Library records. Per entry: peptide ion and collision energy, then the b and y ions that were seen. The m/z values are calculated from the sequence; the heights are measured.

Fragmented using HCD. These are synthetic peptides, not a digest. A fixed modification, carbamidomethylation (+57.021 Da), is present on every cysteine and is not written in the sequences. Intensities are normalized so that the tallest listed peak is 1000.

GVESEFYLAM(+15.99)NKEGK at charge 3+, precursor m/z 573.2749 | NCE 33
1. 147.113 <188> y1
2. 157.097 <1000> b2
3. 204.134 <382> y2
4. 286.140 <145> b3
5. 333.177 <148> y3
6. 361.679 <53> y6^2+
7. 397.197 <167> y7^2+
8. 453.739 <265> y8^2+
9. 461.272 <113> y4
10. 502.214 <21> b5
11. 535.271 <375> y9^2+
12. 575.315 <246> y5
13. 608.805 <415> y10^2+
14. 673.326 <111> y11^2+
15. 716.842 <385> y12^2+
16. 722.350 <340> y6
17. 781.364 <420> y13^2+
18. 793.387 <798> y7
19. 906.471 <622> y8
20. 1069.535 <330> y9
21. 1216.603 <101> y10

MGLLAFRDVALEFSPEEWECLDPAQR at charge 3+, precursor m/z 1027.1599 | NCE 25
1. 175.119 <122> y1
2. 302.153 <40> b3
3. 471.267 <1000> y4
4. 537.792 <52> b10^2+
5. 586.294 <327> y5
6. 658.855 <175> b12^2+
7. 699.378 <126> y6
8. 765.338 <498> y12^2+
9. 775.905 <48> b14^2+
10. 808.854 <45> y13^2+
11. 859.409 <264> y7
12. 988.452 <259> y8
13. 1003.539 <140> b9
14. 1074.576 <152> b10
15. 1174.531 <173> y9
16. 1187.661 <252> b11
17. 1316.703 <193> b12
18. 1463.771 <110> b13
19. 1529.669 <251> y12
20. 1550.804 <300> b14

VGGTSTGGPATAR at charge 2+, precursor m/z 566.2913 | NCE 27
1. 157.097 <137> b2
2. 175.119 <70> y1
3. 214.119 <130> b3
4. 246.156 <94> y2
5. 315.166 <268> b4
6. 315.172 <268> y7^2+
7. 347.204 <91> y3
8. 365.696 <23> y8^2+
9. 402.198 <57> b5
10. 409.212 <63> y9^2+
11. 418.241 <26> y4
12. 459.736 <60> y10^2+
13. 488.246 <112> y11^2+
14. 503.246 <58> b6
15. 515.294 <276> y5
16. 516.757 <208> y12^2+
17. 560.267 <57> b7
18. 572.315 <318> y6
19. 617.289 <26> b8
20. 629.337 <1000> y7
21. 730.384 <586> y8
22. 785.379 <22> b10
23. 817.416 <771> y9
24. 918.464 <92> y10
25. 975.485 <108> y11
26. 1032.507 <213> y12

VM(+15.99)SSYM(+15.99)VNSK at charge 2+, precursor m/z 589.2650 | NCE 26
1. 147.113 <15> y1
2. 234.145 <48> y2
3. 247.111 <414> b2
4. 334.143 <59> b3
5. 348.188 <66> y3
6. 421.175 <8> b4
7. 447.256 <44> y4
8. 466.213 <7> y8^2+
9. 539.731 <316> y9^2+
10. 584.238 <18> b5
11. 594.292 <37> y5
12. 731.274 <19> b6
13. 757.355 <101> y6
14. 830.342 <7> b7
15. 844.387 <139> y7
16. 931.419 <1000> y8
17. 944.385 <15> b8
18. 1078.454 <59> y9

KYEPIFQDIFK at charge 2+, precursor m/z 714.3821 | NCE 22
1. 147.113 <315> y1
2. 292.166 <271> b2
3. 294.181 <431> y2
4. 407.265 <363> y3
5. 421.208 <708> b3
6. 504.282 <52> y8^2+
7. 631.345 <72> b5
8. 650.335 <134> y10^2+
9. 650.351 <134> y5
10. 797.419 <192> y6
11. 1007.556 <1000> y8
12. 1021.499 <422> b8
13. 1134.583 <372> b9
14. 1136.599 <396> y9
15. 1281.651 <217> b10
16. 1299.662 <502> y10

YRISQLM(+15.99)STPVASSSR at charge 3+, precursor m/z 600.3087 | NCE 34
1. 175.119 <203> y1
2. 320.172 <25> b2
3. 324.677 <24> b5^2+
4. 349.183 <49> y3
5. 352.190 <130> y7^2+
6. 381.219 <49> b6^2+
7. 436.215 <100> y4
8. 446.230 <25> y9^2+
9. 454.737 <24> b7^2+
10. 507.252 <340> y5
11. 520.288 <28> b4
12. 606.321 <167> y6
13. 648.346 <280> b5
14. 703.373 <1000> y7
15. 761.430 <303> b6
16. 769.388 <24> b14^2+
17. 804.421 <39> y8
18. 891.453 <124> y9
19. 908.466 <99> b7
20. 995.498 <40> b8
21. 1096.546 <38> b9

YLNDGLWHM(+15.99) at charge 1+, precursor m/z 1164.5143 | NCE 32
1. 166.053 <67> y1
2. 277.155 <53> b2
3. 303.112 <1000> y2
4. 391.198 <54> b3
5. 489.191 <505> y3
6. 506.225 <87> b4
7. 563.246 <197> b5
8. 602.276 <47> y4
9. 659.297 <463> y5
10. 676.330 <177> b6
11. 774.324 <66> y6
12. 862.409 <217> b7
13. 888.367 <83> y7
14. 999.468 <428> b8
15. 1001.451 <23> y8

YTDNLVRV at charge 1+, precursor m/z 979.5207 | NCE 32
1. 265.118 <33> b2
2. 274.187 <60> y2
3. 373.256 <35> y3
4. 380.145 <39> b3
5. 486.340 <43> y4
6. 494.188 <120> b4
7. 600.383 <1000> y5
8. 607.272 <190> b5
9. 706.341 <61> b6
10. 715.410 <52> y6
11. 862.442 <193> b7

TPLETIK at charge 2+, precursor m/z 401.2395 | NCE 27
1. 147.113 <107> y1
2. 199.108 <70> b2
3. 260.197 <34> y2
4. 302.189 <13> y5^2+
5. 312.192 <18> b3
6. 350.716 <1000> y6^2+
7. 361.245 <44> y3
8. 441.234 <37> b4
9. 490.287 <117> y4
10. 542.282 <54> b5
11. 603.371 <301> y5
12. 700.424 <193> y6